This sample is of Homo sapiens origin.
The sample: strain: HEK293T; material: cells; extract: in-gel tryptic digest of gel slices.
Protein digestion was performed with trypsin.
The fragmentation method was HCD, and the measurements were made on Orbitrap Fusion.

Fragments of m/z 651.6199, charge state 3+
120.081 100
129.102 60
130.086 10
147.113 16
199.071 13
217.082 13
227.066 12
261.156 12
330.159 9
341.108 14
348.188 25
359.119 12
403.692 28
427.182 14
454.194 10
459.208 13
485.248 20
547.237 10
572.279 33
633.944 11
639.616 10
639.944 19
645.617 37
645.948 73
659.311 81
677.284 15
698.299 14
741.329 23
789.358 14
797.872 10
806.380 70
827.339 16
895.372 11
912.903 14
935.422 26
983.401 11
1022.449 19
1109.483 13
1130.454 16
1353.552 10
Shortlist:
- QDDIKDESSEFSSHSNK - almost certain, 99%
Mods: none | Chemical formula: C79H121N23O35 | Explained intensity: 91% | Cleavages seen: 14 of 16 | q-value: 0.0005 | Measured neutral mass: 1951.838 Da
Interpreted peaks:
120.081 100 imm F
129.102 60 y1-18
130.086 10 y1-17
147.113 16 y1
199.071 13 internal-ES-18
217.082 13 internal-ES
227.066 12 b2-17
261.156 12 y2
330.159 9 y6^2+
341.108 14 b3-18
348.188 25 y3
359.119 12 b3
403.692 28 y7^2+
427.182 14 unknown
454.194 10 b4-18
459.208 13 y8-18^2+
485.248 20 y4
547.237 10 unknown
572.279 33 y5
633.944 11 unknown
639.616 10 unknown
639.944 19 unknown
645.617 37 prec-18^3+
645.948 73 prec-17^3+
659.311 81 y6
677.284 15 y12^2+
698.299 14 b6-17
741.329 23 y13^2+
789.358 14 y7-17
797.872 10 y14^2+
806.380 70 y7
827.339 16 b7-17
895.372 11 unknown
912.903 14 y16^2+
935.422 26 y8
983.401 11 unknown
1022.449 19 y9
1109.483 13 y10
1130.454 16 b10-17
1353.552 10 y12